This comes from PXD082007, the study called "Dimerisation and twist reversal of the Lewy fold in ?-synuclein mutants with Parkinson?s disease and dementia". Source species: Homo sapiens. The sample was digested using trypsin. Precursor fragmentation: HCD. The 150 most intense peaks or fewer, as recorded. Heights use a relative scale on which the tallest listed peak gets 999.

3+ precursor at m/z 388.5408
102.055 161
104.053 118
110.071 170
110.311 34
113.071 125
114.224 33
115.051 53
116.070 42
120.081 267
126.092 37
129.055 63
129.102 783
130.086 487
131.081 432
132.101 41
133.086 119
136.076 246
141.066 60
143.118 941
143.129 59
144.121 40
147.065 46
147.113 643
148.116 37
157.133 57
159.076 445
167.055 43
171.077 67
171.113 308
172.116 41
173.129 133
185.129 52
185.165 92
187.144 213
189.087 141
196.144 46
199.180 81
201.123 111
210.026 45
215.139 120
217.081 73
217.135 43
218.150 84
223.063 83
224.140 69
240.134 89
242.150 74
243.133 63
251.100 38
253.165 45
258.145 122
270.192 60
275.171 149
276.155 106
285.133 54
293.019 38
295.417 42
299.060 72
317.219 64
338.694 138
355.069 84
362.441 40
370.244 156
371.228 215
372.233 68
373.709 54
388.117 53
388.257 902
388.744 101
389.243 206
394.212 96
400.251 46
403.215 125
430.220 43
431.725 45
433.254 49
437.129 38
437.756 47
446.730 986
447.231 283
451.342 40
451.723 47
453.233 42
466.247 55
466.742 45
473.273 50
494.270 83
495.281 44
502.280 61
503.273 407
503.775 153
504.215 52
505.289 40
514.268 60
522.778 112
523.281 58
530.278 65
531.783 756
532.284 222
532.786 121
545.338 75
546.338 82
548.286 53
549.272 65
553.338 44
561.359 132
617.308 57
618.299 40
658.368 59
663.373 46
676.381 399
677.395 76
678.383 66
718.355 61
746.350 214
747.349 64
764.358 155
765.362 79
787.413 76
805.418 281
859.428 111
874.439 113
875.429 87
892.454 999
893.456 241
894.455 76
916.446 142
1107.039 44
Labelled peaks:
m/z 892.454: y7
m/z 446.730: y7 2+
m/z 143.118: GL-CO internal
m/z 129.102: y1-H2O
m/z 531.783: y9 2+
m/z 147.113: y1
m/z 130.086: y1-NH3
m/z 159.076: b2
m/z 131.081: a2
m/z 503.273: y8 2+
m/z 676.381: y5
m/z 171.113: GL internal
m/z 447.231: y7 2+ M+1
m/z 805.418: y6
m/z 893.456: y7 M+1
m/z 532.284: y9 2+ M+1
m/z 371.228: y3-H2O
m/z 102.055: immonium E
m/z 503.775: y8 2+ M+1
m/z 189.087: SE-CO internal
m/z 338.694: y5 2+
m/z 173.129: LS-CO internal
m/z 403.215: y6 2+
m/z 258.145: y2-H2O
m/z 532.786: y9 2+ M+2
m/z 215.139: LE-CO internal
m/z 104.053: immonium M
m/z 874.439: y7-H2O
m/z 522.778: y9-H2O 2+
m/z 201.123: LS internal
m/z 276.155: y2
m/z 394.212: y6-H2O 2+
m/z 875.429: y7-NH3
m/z 494.270: y8-H2O 2+
m/z 787.413: y6-H2O
m/z 894.455: y7 M+2
m/z 545.338: y4
m/z 217.081: SE internal
m/z 372.233: y3-H2O M+1
m/z 530.278: EMRL internal
m/z 243.133: LE internal
m/z 270.192: RL internal
m/z 141.066: b2-H2O
m/z 658.368: y5-H2O
m/z 523.281: y9-H2O 2+ M+1
m/z 172.116: GL internal M+1
m/z 144.121: GL-CO internal M+1
m/z 148.116: y1 M+1
Peptide: TGLSEMRLEK (prob. 0.99)
Calculated mass: 1162.6016 Da; Precursor error: -0.9 ppm; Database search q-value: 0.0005; Protein: Alpha-crystallin B chain (CRYAB, P02511); Protein's organism: Homo sapiens; Observed mass: 1162.601 Da; Order not fixed by the main ion series: R7-L8